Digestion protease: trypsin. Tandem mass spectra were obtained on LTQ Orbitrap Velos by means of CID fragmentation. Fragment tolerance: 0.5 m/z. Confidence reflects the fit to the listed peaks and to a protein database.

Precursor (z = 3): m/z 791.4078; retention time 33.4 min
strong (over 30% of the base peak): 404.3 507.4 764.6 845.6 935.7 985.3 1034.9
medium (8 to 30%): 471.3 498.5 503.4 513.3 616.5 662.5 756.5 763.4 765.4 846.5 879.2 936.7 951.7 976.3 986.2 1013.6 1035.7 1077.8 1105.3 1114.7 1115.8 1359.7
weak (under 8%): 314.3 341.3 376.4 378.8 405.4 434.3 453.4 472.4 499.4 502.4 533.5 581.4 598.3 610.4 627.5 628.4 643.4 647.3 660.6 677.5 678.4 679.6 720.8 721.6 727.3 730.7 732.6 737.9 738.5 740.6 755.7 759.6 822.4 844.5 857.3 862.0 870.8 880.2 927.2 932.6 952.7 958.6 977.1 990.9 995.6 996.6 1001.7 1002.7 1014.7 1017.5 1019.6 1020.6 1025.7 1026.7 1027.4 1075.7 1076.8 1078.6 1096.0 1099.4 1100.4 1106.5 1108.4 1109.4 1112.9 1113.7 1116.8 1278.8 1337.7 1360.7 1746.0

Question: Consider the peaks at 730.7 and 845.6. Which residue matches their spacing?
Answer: The spacing of 114.9 matches aspartate (D), whose residue mass is 115.0.

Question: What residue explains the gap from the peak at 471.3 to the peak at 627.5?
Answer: Subtraction gives 156.2, which matches the residue mass of arginine (R) (156.1).

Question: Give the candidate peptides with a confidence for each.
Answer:
1) (+304.21)-VVLNDSSPQDQEERPAQR [0.99]

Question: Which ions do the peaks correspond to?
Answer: {"471.3": "y4", "627.5": "y5", "756.5": "y6", "378.8": "y6 2+", "1013.6": "y8", "507.4": "y8 2+", "677.5": "y11 2+", "720.8": "y12 2+", "764.6": "y13 2+", "879.2": "y15 2+", "935.7": "y16 2+", "985.3": "y17 2+", "404.3": "b1", "503.4": "b2", "616.5": "b3", "730.7": "b4", "845.6": "b5", "932.6": "b6", "1019.6": "b7", "1359.7": "b10", "1746.0": "b13", "951.7": "b14 2+", "610.4": "y5-NH3", "738.5": "y6-H2O", "995.6": "y8-H2O", "996.6": "y8-NH3", "976.3": "y17-H2O 2+", "1001.7": "b7-H2O", "376.4": "a1", "405.4": "b1 iso1", "472.4": "y4 iso1", "846.5": "b5 iso1", "1014.7": "y8 iso1", "1020.6": "b7 iso1", "1360.7": "b10 iso1"}

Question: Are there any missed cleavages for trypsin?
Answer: No missed sites.